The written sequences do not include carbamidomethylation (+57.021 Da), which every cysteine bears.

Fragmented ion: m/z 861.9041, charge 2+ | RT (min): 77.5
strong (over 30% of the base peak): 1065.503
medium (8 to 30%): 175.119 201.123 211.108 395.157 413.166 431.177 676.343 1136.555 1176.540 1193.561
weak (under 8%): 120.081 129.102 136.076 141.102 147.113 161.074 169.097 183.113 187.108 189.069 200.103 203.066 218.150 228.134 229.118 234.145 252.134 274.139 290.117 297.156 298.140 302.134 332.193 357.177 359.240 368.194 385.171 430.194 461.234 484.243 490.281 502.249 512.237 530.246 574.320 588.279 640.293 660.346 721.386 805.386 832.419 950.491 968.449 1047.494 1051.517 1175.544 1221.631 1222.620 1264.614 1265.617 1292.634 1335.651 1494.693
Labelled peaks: 1065.50: y9, 1193.56: y10, 413.17: b4-H2O, 431.18: b4, 201.12: a2, 676.34: y6, 1176.54: y10-NH3, 211.11: b2-H2O, 175.12: y1, 302.13: internal VSD, 229.12: b2, 805.39: y7, 530.25: b5, 298.14: b3-H2O, 228.13: internal VQ, 1292.63: y11, 490.28: y4, 136.08: Imm-Y, 203.07: internal SD, 968.45: y8, 1175.54: y10-H2O, 1494.69: y13, 1047.49: y9-H2O, 588.28: y10-H2O 2+, 359.24: y3, 640.29: b6-H2O, 430.19: internal SDVQ, 512.24: b5-H2O
Candidate: EVSDVQPYEGEMALR (confidence 0.99)
Theoretical neutral mass: 1721.7931 Da; Mass error: +0.3 ppm; Bond coverage: 10 of 14; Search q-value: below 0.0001
Looks chimeric with: VSESVGIYEVTHQFK (2+, m/z 861.94): 147.11: y1, 187.11: b2, 502.25: b5, 660.35: y5, 1051.52: y8, 1221.63: y10

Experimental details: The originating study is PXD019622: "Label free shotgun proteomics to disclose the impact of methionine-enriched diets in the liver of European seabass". Sample from Dicentrarchus labrax. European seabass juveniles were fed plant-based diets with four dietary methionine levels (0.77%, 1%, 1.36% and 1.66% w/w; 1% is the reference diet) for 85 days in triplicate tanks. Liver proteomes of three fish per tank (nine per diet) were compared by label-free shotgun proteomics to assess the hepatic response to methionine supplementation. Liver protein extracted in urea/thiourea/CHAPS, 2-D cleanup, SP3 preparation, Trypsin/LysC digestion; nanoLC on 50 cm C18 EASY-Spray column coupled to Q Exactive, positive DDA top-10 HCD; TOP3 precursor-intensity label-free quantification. Experimental condition: material: liver; time: 85 days of feeding. Proteins were proteolysed with trypsin. Instrument of acquisition: Q Exactive.